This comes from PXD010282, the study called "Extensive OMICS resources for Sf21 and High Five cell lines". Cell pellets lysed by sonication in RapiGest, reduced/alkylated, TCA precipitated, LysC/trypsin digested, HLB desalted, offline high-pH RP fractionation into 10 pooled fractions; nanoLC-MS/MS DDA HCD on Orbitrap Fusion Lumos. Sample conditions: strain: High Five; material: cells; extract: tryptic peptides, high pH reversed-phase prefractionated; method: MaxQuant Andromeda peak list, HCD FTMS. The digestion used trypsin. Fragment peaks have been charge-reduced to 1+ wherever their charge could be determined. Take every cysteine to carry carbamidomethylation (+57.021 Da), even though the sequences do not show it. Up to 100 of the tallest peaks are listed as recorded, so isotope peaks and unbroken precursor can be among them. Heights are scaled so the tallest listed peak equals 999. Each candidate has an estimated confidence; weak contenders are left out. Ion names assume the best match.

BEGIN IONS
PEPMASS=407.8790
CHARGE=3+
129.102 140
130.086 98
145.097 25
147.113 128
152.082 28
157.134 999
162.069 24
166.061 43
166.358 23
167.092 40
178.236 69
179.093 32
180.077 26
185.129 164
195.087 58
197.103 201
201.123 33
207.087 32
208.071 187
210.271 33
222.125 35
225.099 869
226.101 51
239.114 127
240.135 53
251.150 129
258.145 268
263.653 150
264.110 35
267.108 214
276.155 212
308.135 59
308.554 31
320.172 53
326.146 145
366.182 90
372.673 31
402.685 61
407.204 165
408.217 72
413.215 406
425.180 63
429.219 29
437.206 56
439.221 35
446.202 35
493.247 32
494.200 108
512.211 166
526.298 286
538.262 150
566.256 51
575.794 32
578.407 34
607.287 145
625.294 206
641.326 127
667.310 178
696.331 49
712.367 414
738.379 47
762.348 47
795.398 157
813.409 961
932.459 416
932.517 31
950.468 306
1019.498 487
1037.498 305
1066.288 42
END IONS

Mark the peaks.
  129.10 y1-H2O+
  130.09 y1-NH3+
  147.11 y1+
  157.13 a2+
  185.13 b2+
  197.10 int SH-CO
  201.12 int LS
  207.09 int SH-H2O
  225.10 int SH
  226.10 int SH isotope
  239.11 int HT
  251.15 int LH
  258.15 y2-H2O+
  263.65 y4++
  267.11 int HE
  276.16 y2+
  308.14 int SHT-H2O
  326.15 int SHT
  413.22 y3+
  425.18 int HTAD
  526.30 y4+
  538.26 b10++
  575.79 y10++
  641.33 y5+
  696.33 b7+
  712.37 y6+
  795.40 y7-H2O+
  813.41 y7+
  932.46 y8-H2O+
  950.47 y8+
  1019.50 y9-H2O+
  1037.50 y9+

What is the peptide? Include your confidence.
- ALSHTADLHEK [almost certain, 99%]

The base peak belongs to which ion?
m/z 157.134 = a2+; the first 2 residues (AL), charge 1+, minus CO.

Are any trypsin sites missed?
There are none.

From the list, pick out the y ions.
y1, y2, y3, y4, y5, y6, y7, y8, y9 and y10.